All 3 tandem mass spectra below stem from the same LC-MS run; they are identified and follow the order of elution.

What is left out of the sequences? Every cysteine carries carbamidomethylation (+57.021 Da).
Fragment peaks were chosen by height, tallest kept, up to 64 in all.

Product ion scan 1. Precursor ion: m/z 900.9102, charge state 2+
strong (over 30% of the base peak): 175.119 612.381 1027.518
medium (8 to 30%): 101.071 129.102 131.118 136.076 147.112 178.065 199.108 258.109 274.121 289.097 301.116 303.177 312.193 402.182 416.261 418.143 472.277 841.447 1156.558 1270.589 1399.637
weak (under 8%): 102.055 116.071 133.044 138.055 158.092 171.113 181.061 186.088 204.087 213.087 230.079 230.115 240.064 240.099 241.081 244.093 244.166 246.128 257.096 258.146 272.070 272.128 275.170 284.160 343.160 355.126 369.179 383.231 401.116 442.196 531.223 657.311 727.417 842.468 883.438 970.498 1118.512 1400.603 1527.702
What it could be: {"ICQENEGENDPVLQR": "high"}
Chemical formula: C72H117N23O29S | Error: -2.8 ppm | From protein: Microtubule-associated protein RP/EB family member 1 (MAPRE1, Q15691) | Protein's organism: Homo sapiens | Neutral mass: 1799.806 Da | Residues whose order the peaks leave open: I1-C2, N9-D10, P11-V12
Peak labels: y5 612.381, y1 175.119, y9 1027.518, b2 274.121, y2 303.177, y3 416.261, y11 1270.589, y7 841.447, Q immonium 101.071, b3 402.182, y10 1156.558, int NEG 301.116, int CQ 289.097, int QE 258.109, y12 1399.637, E immonium 102.055, y8 970.498, y13 1527.702, a2 246.128, y1-NH3 158.092, int QE-H2O 240.099, C(cam) immonium 133.044, b4 531.223, int QE-CO 230.115, int DP 213.087, int ND 230.079, int EN 244.093

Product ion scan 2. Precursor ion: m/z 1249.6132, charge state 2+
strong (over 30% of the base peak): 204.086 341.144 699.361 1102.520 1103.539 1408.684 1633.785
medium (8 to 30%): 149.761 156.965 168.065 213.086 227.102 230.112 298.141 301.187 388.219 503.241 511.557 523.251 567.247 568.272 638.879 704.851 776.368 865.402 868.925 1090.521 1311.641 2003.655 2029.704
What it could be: {"AGVPDQPEAPQPGPNTTAAPVDSGPK": "fairly high"}
Chemical formula: C107H168N30O39 | Error: +1.3 ppm | From protein: Proline-rich transmembrane protein 2 (PRRT2, Q7Z6L0) | Protein's organism: Homo sapiens | Neutral mass: 2497.212 Da | Residues whose order the peaks leave open: A1-Q6, P7-A9, P10-Q11, G13-A19, P20-V21, G24-K26
Peak labels: int PDQ 341.144, y15 1408.684, y7 699.361, y17 1633.785, y15^2+ 704.851, y4 388.219, y14 1311.641, b9 865.402, int PEAPQ 523.251, b6 568.272, b11 1090.521, b8-H2O 776.368, y3 301.187, y5 503.241

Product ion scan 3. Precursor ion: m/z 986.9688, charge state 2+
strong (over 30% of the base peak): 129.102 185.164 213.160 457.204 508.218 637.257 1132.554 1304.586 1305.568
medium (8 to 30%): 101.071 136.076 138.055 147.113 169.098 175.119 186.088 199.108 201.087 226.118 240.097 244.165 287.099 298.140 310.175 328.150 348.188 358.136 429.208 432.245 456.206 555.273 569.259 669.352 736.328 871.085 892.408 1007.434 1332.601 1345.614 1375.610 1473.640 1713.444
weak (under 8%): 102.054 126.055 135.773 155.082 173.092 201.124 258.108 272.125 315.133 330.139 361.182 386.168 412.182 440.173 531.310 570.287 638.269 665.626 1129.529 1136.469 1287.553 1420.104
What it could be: {"LVVGDNAPAEDGVVECNSK": "high"}
Chemical formula: C81H133N23O32S | Error: +1.2 ppm | From protein: Protein NDRG4 (NDRG4, Q9ULP0) | Protein's organism: Homo sapiens | Neutral mass: 1971.923 Da | Residues whose order the peaks leave open: L1-V2, V3-N6, P8-A9, G12-V13, N17-S18
Peak labels: y12 1304.586, a2 185.164, b2 213.160, y4 508.218, y1-H2O 129.102, y5 637.257, y1 147.113, y13 1375.610, int GDNA 358.136, y6 736.328, int PAE 298.140, int GDN 287.099, y8 892.408, int PAEDGV 569.259, y9 1007.434, b7 669.352, y3 348.188, y12-NH3 1287.553, int VGD 272.125, y10 1136.469, E immonium 102.054, int VGDN 386.168

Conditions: Sample origin: Homo sapiens. Recorded for this sample: run type: fraction series; material: post-mortem brain tissue; clinical group: dementia; fraction: ERLIC fraction 13. Fragmentation: HCD.